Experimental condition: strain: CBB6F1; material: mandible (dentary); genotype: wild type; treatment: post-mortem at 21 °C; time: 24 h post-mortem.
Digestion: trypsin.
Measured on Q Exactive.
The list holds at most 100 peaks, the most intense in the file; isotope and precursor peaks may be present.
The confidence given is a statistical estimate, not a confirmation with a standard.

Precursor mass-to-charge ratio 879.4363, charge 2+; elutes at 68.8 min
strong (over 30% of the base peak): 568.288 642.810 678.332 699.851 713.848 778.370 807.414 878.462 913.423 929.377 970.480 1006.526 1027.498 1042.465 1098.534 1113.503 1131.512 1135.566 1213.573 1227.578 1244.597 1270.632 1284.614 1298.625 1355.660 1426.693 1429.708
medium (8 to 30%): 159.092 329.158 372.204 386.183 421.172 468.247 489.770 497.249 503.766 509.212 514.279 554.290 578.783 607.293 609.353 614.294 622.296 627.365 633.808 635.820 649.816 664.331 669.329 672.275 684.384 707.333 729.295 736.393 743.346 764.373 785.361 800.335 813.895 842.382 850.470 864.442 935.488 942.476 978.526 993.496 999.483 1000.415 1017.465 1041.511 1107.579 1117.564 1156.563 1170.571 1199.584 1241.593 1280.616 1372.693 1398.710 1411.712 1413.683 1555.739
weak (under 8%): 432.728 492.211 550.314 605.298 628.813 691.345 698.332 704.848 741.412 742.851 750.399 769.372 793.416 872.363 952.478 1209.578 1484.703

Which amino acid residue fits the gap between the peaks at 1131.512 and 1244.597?
gap=113.085; residue=leucine or isoleucine (L/I); residue mass=113.084

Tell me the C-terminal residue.
Leucine or isoleucine (L/I).

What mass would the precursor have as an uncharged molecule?
(m/z − 1.00728) × 2 = 1756.858 Da.

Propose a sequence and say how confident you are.
AAWGKIGGHGAEYGAEAL [near certain]

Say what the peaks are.
1298.625 (b13), 1135.566 (b12), 1429.708 (y15), 678.332 (b14++), 1426.693 (b15), 778.370 (b16++), 568.288 (b12++), 1355.660 (b14), 713.848 (b15++), 1006.526 (b11), 1113.503 (y12-H2O), 1131.512 (y12), 1244.597 (y13), 1270.632 (a13), 627.365 (b6), 649.816 (b13++), 935.488 (b10), 159.092 (imm(W)), 1372.693 (y14), 1555.739 (b16), 386.183 (b4), 1107.579 (a12), 503.766 (b11++), 1017.465 (y10), 497.249 (b5-NH3), 1280.616 (b13-H2O), 468.247 (b10++), 1411.712 (y15-H2O), 813.895 (b17++), 978.526 (a11), 609.353 (b6-H2O), 1117.564 (b12-H2O), 684.384 (b7), 329.158 (b3), 372.204 (internal WGK), 669.329 (b14-H2O++), 514.279 (b5), 421.172 (internal GAEY), 769.372 (b16-H2O++), 704.848 (b15-H2O++), 741.412 (b8), 605.298 (y6-H2O)

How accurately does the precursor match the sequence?
A theoretical m/z of 879.4339 puts the error at +2.7 ppm.

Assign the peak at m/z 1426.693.
That's b15 at m/z 1426.693, in other words the first 15 residues (AAWGKIGGHGAEYGA), charge 1+.

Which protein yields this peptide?
Hemoglobin subunit alpha (Hba, P01942), residues 13 to 30 (shared; other genes: 5).

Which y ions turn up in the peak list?
y10, y12, y13, y14 and y15.